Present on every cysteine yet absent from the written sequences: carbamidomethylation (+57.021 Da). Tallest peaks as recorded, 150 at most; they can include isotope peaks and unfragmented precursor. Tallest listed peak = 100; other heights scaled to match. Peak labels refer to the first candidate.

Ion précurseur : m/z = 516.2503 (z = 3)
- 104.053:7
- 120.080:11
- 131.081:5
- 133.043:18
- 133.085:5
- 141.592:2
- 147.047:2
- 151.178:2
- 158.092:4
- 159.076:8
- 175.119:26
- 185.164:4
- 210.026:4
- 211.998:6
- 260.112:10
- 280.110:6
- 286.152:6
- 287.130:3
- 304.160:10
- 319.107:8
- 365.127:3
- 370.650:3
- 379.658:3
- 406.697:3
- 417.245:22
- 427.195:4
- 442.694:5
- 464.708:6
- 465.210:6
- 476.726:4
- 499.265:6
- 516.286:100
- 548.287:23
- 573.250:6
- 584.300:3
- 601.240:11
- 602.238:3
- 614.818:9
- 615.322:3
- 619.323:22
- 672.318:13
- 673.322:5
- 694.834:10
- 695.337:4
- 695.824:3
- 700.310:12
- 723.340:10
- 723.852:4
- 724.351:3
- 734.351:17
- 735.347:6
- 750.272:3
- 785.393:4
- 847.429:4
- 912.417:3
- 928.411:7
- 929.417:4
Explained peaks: none made
Best match: none found

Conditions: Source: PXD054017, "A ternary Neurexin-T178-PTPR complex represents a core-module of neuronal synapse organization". Organisms in this study: Mus musculus and Rattus norvegicus. Digestion was done with trypsin.